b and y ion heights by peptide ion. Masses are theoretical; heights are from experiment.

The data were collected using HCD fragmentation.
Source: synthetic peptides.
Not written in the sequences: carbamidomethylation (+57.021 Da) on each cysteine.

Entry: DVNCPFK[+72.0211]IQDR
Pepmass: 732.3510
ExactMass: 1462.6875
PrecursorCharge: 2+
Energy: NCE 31
peak_list:
  175.1190: 0.214  # y1
  215.1026: 0.342  # b2
  290.1459: 0.102  # y2
  329.1456: 0.249  # b3
  418.2045: 0.238  # y3
  439.7402: 0.010  # y6^2
  488.2665: 0.234  # y7^2
  489.1762: 0.003  # b4
  531.2885: 0.277  # y4
  587.7817: 0.008  # b9^2
  625.3033: 0.004  # y9^2
  645.2952: 0.001  # b10^2
  731.4046: 0.236  # y5
  878.4730: 0.146  # y6
  975.5258: 1.000  # y7
  1174.5562: 0.006  # b9
  1289.5830: 0.063  # b10

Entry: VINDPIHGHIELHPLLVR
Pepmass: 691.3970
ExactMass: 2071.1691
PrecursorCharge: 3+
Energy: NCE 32
peak_list:
  194.1394: 0.009  # y3^2
  213.1598: 0.564  # b2
  274.1874: 0.074  # y2
  299.2078: 0.218  # y5^2
  327.2027: 0.755  # b3
  367.7372: 0.137  # y6^2
  387.2714: 0.019  # y3
  442.2296: 0.125  # b4
  488.8005: 0.025  # y8^2
  492.2565: 0.035  # b9^2
  500.3555: 0.035  # y4
  539.2824: 0.022  # b5
  545.3426: 0.063  # y9^2
  548.7985: 0.006  # b10^2
  597.4083: 1.000  # y5
  613.3198: 0.450  # b11^2
  613.8720: 0.137  # y10^2
  642.3828: 0.386  # y11^2
  652.3665: 0.013  # b6
  669.8619: 0.044  # b12^2
  710.9122: 0.297  # y12^2
  734.4672: 0.167  # y6
  738.3913: 0.177  # b13^2
  767.4543: 0.023  # y13^2
  815.9807: 0.929  # y14^2
  846.4468: 0.032  # b8
  847.5512: 0.084  # y7
  873.4941: 0.068  # y15^2
  930.5156: 0.347  # y16^2
  976.5938: 0.122  # y8
  983.5057: 0.086  # b9
  987.0576: 0.008  # y17^2
  1089.6779: 0.085  # y9
  1096.5898: 0.007  # b10
  1225.6324: 0.019  # b11
  1226.7368: 0.036  # y10
  1283.7583: 0.153  # y11
  1338.7164: 0.141  # b12
  1420.8171: 0.042  # y12

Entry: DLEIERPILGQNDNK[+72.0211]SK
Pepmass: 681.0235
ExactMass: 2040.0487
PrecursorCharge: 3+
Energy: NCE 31
peak_list:
  147.1128: 0.421  # y1
  229.1183: 1.000  # b2
  234.1448: 0.322  # y2
  358.1609: 0.361  # b3
  389.1905: 0.061  # y6^2
  427.2243: 0.109  # b7^2
  434.2609: 0.056  # y3
  453.2198: 0.119  # y7^2
  471.2449: 0.046  # b4
  538.2725: 0.096  # y9^2
  548.3038: 0.287  # y4
  663.3308: 0.258  # y5
  721.3915: 0.098  # y12^2
  756.3887: 0.081  # b6
  777.3737: 0.428  # y6
  785.9128: 0.262  # y13^2
  804.4048: 0.005  # b14^2
  842.4548: 0.242  # y14^2
  853.4414: 0.006  # b7
  905.4323: 0.049  # y7
  906.9761: 0.317  # y15^2
  962.4537: 0.222  # y8
  966.5255: 0.055  # b8
  1079.6095: 0.067  # b9
  1285.6747: 0.058  # y11
  1493.7594: 0.004  # b13

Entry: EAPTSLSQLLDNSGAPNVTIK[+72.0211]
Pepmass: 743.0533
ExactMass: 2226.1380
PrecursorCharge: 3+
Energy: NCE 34
peak_list:
  110.0706: 0.590  # y1^2
  201.0870: 0.144  # b2
  217.1365: 0.435  # y3^2
  298.1397: 0.329  # b3
  399.1874: 0.144  # b4
  486.2195: 0.691  # b5
  686.3356: 0.316  # b7
  707.3828: 1.000  # y13^2
  814.4669: 0.271  # y7
  927.4782: 0.204  # b9
  1413.7584: 0.711  # y13
  1581.7755: 0.225  # b16

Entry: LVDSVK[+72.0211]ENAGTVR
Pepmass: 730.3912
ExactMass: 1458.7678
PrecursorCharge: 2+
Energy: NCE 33
peak_list:
  175.1190: 0.415  # y1
  213.1598: 0.421  # b2
  328.1867: 0.223  # b3
  415.2187: 0.095  # b4
  432.2565: 0.169  # y4
  473.7513: 0.043  # y8^2
  503.2936: 0.068  # y5
  617.3365: 0.275  # y6
  746.3792: 0.653  # y7
  946.4952: 1.000  # y8
  1045.5636: 0.214  # y9
  1132.5957: 0.293  # y10
  1247.6227: 0.755  # y11